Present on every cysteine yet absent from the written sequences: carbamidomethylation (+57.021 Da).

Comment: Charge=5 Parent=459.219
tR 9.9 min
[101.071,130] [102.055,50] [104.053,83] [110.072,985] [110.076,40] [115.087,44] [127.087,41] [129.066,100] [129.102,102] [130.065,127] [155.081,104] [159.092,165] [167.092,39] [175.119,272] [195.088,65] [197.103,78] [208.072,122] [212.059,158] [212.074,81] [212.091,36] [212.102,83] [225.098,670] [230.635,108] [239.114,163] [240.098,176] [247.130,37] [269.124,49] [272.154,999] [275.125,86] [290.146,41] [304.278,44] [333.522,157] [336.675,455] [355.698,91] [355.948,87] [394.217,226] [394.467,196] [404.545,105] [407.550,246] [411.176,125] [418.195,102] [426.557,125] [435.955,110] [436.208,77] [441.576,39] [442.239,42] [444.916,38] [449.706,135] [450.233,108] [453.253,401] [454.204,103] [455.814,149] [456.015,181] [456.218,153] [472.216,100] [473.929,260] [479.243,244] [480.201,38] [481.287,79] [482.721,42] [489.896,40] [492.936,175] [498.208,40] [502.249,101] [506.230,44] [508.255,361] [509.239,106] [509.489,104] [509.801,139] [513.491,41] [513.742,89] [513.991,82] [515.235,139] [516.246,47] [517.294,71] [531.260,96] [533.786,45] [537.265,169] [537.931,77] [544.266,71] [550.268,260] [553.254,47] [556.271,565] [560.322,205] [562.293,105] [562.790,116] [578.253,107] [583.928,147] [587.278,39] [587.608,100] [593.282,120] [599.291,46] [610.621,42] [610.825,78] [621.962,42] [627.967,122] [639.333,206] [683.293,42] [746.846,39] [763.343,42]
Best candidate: SHWSQGSSSHASRPQEPRN(deam)R
Assignment confidence: confident
Runners-up: none found
PTMs: deamidation on N19
Elemental formula: C93H142N36O33
Explained intensity: 46%
Backbone bonds with an ion: 13 of 19
Organism: Homo sapiens
Observed mass: 2291.059 Da
Labelled peaks:
- 175.119: y1
- 290.146: y2
- 272.154: y4 2+
- 336.675: y5 2+
- 404.545: y10 3+
- 450.233: y11 3+
- 479.243: y12 3+
- 508.255: y13 3+
- 537.265: y14 3+
- 556.271: y15 3+
- 627.967: y17 3+
- 225.098: b2
- 411.176: b3
- 498.208: b4
- 683.293: b6
- 583.928: b16 3+
- 480.201: b4-H2O
- 197.103: a2
- 455.814: precursor-NH3 5+
- 101.071: imm Q
- 102.055: imm E
- 110.072: imm H
- 159.092: imm W
- 456.015: precursor-NH3 5+ 13C
- 456.218: precursor-NH3 5+ 13C2

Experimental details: Derived from Homo sapiens. Proteins were cut into peptides with trypsin. How were the ions fragmented? By HCD.